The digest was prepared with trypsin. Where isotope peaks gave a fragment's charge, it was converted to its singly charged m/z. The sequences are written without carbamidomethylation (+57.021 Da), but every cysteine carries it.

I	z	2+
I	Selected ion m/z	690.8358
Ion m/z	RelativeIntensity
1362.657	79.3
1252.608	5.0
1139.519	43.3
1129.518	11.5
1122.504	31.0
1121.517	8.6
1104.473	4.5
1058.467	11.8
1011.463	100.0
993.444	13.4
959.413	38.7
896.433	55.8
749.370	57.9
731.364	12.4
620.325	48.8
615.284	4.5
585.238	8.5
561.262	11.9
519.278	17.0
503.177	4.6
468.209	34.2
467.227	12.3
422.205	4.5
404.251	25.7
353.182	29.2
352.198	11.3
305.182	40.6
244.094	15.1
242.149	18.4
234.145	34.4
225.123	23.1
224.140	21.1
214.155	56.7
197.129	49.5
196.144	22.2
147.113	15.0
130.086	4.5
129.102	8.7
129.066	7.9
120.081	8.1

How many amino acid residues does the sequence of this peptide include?
12 residues long.

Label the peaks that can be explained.
147.113 [y1+ +K] | 234.145 [y2+ +S] | 305.182 [y3+ +A] | 404.251 [y4+ +V] | 519.278 [y5+ +D] | 620.325 [y6+ +T] | 749.370 [y7+ +E] | 896.433 [y8+ +F] | 1011.463 [y9+ +D] | 1139.519 [y10+ +Q] | 1252.608 [y11+ +L] | 242.149 [b2+ +QL] | 129.102 [y1-H2O+] | 130.086 [y1-NH3+] | 731.364 [y7-H2O+] | 993.444 [y9-H2O+] | 1121.517 [y10-H2O+] | 1122.504 [y10-NH3+] | 561.262 [y10-H2O++] | 224.140 [b2-H2O+] | 225.123 [b2-NH3+] | 352.198 [b3-H2O+] | 353.182 [b3-NH3+] | 467.227 [b4-H2O+] | 468.209 [b4-NH3+] | 615.284 [b5-NH3+] | 959.413 [b8-H2O+] | 1129.518 [b10-H2O+] | 214.155 [a2+] | 244.094 [int(QD)] | 120.081 [immonium F]

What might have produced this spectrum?
QLQDFETDVASK
Estimated probability: 99%

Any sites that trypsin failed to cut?
No missed cleavages.